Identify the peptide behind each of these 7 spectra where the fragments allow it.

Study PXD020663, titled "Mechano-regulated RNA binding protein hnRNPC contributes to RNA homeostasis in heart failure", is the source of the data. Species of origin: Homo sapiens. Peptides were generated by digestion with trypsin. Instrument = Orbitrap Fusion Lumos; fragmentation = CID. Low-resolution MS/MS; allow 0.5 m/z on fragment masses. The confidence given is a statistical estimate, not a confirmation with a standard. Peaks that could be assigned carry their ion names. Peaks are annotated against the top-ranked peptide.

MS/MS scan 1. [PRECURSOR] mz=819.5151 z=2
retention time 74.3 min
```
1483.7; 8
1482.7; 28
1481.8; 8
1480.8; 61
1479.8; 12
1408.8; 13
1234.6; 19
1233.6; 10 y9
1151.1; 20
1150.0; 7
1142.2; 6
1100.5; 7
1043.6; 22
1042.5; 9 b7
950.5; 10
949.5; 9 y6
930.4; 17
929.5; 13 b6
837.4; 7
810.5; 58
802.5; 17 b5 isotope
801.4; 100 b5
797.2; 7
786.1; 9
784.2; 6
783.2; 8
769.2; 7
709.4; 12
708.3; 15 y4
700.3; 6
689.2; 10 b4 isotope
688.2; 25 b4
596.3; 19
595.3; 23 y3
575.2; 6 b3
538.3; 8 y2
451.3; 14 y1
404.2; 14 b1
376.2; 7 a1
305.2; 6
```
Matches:
1) [TMTpro]-VGNILQLGSK[TMTpro] at M+1, 0.90

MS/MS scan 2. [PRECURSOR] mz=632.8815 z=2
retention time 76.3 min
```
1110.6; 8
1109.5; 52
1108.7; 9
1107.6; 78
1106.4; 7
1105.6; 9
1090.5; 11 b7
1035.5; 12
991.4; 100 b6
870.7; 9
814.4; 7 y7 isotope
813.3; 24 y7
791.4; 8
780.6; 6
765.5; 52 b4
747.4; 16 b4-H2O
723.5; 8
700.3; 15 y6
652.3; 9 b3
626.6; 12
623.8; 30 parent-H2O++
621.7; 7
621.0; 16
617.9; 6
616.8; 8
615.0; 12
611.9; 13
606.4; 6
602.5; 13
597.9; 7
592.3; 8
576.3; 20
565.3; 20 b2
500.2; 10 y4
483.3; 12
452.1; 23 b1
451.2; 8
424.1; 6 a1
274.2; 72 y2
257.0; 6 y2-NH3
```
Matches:
1) [TMTpro]-FLSLPEVR, 0.85

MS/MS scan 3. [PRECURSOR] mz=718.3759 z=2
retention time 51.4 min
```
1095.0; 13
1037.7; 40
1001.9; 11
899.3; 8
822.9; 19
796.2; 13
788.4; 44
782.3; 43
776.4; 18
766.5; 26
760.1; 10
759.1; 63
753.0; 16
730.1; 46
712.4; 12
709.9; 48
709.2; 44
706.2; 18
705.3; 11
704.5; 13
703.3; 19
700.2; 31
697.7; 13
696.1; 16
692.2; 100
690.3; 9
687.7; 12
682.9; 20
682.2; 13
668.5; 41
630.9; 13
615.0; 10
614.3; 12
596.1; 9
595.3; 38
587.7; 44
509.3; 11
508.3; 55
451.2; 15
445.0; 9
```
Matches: no confident match

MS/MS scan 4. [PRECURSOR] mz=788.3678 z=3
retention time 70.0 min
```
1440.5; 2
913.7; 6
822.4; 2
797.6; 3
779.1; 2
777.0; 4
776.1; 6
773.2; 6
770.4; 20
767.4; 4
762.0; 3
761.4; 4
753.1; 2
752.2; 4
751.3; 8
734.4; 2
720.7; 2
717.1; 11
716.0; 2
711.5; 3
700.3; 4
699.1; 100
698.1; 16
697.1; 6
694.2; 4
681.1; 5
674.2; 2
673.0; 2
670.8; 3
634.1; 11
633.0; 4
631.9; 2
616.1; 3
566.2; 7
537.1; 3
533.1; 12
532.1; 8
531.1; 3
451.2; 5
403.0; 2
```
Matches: no reliable match

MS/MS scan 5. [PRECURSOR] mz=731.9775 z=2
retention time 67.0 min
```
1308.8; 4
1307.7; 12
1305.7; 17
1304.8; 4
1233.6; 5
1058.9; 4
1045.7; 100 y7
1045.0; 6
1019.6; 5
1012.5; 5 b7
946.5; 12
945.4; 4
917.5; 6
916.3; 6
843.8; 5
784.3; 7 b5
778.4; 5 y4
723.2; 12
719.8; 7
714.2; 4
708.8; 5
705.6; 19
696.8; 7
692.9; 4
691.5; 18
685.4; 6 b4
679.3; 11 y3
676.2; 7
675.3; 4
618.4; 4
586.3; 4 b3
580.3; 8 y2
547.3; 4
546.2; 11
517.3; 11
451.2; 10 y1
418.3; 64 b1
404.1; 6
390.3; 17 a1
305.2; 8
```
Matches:
1) [TMTpro]-IPAVVVEK[TMTpro], 0.85

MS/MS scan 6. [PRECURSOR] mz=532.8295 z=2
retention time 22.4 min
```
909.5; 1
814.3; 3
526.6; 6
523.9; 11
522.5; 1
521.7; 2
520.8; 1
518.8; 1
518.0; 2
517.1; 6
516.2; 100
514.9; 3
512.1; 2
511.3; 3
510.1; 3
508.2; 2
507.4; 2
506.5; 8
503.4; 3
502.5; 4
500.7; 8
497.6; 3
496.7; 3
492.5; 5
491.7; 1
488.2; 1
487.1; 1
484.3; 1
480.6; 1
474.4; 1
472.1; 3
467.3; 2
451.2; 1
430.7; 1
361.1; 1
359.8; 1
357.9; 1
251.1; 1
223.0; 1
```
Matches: no confident match

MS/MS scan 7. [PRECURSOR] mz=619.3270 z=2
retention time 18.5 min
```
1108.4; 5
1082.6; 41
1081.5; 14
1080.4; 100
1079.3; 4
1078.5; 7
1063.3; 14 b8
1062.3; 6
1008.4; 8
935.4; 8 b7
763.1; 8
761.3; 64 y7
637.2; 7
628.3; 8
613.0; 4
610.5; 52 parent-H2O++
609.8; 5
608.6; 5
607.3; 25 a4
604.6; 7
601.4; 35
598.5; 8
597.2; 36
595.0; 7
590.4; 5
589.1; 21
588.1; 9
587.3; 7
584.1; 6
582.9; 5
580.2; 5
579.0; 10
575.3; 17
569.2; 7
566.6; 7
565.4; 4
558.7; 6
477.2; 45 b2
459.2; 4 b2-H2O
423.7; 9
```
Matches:
1) [TMTpro]-GDGTQTAQR, 0.30